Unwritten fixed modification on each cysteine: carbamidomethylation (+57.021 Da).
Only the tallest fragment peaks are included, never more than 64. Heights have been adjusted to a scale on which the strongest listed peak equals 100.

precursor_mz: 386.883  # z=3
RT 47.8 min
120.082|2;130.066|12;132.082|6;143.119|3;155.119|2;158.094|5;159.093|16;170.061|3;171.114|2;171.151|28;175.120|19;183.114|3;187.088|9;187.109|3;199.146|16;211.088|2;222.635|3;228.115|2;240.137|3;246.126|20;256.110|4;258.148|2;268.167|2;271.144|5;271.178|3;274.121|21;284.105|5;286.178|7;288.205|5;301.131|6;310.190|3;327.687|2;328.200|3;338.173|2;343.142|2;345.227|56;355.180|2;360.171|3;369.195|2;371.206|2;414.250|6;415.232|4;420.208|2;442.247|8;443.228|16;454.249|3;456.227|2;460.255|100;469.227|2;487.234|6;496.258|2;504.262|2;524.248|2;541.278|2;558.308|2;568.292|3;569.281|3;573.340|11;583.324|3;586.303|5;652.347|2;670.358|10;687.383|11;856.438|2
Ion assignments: 460.255 -> y4, 345.227 -> y3, 171.151 -> a2, 274.121 -> internal SW, 246.126 -> internal SW-CO, 175.120 -> y1, 159.093 -> W immonium, 199.146 -> b2, 443.228 -> y4-NH3, 573.340 -> y5, 687.383 -> y6, 670.358 -> y6-NH3, 442.247 -> y4-H2O, 286.178 -> b3, 301.131 -> internal WN, 487.234 -> internal VSWN, 158.094 -> y1-NH3, 288.205 -> y2, 586.303 -> b5, 256.110 -> internal SW-H2O, 568.292 -> b5-H2O, 454.249 -> b4-H2O, 328.200 -> y3-NH3, 569.281 -> b5-NH3, 271.178 -> y2-NH3, 143.119 -> internal GI-CO, 187.109 -> internal VS, 268.167 -> b3-H2O, 856.438 -> y7-NH3, 171.114 -> internal GI, 558.308 -> a5
First choice: VVSWNIN[Deamidated]GIR
Conf.: 99%
PTMs: deamidation on N7
Molecular formula: C52H83N15O15
Explained intensity: 79%
Protein: DNA-(apurinic or apyrimidinic site) endonuclease 2 (APEX2, Q9UBZ4)
Location: 4-13
Protein's organism: Homo sapiens
Stretches of unproven order: none

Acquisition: Sample from Homo sapiens. Digestion of the proteins employed trypsin. Ion dissociation was performed by HCD.